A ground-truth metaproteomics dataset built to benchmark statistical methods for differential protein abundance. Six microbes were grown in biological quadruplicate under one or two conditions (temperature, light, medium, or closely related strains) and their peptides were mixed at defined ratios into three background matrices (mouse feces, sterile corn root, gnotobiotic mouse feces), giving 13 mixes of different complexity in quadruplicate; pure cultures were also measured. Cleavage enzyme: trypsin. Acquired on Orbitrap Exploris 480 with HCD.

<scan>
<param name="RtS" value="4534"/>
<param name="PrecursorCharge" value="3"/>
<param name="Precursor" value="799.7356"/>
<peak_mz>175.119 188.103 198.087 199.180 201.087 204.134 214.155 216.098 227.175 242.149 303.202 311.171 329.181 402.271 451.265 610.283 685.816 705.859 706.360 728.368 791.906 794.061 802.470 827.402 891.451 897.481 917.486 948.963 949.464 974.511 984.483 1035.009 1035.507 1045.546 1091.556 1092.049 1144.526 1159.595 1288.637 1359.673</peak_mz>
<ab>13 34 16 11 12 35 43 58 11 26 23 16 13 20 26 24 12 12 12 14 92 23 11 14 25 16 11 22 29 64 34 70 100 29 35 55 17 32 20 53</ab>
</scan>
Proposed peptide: NTLTADKNENRQDALFDIYR
Confidence: 99%
Lower-ranked matches: none found
Modifications: none
Molecular formula: C102H161N31O36
Theoretical neutral mass: 2396.1721 Da
Intensity explained: 53%
Backbone bonds with an ion: 10 of 19
Measured neutral mass: 2396.185 Da
Residues the ladder does not order: N1-T2, N8-E9, N10-D13, A14-D17, I18-Y19
Peak annotations: y1 175.12 | y3 451.27 | y7 897.48 | y11++ 705.86 | y13++ 827.40 | y14++ 891.45 | y15++ 948.96 | y16++ 984.48 | y17++ 1035.01 | y18++ 1091.56 | b2 216.10 | b3 329.18 | b2-H2O 198.09 | b3-H2O 311.17 | a2 188.10 | precursor-NH3+++ 794.06 | y11++ isotope 706.36 | y15++ isotope 949.46 | y17++ isotope 1035.51 | y18++ isotope 1092.05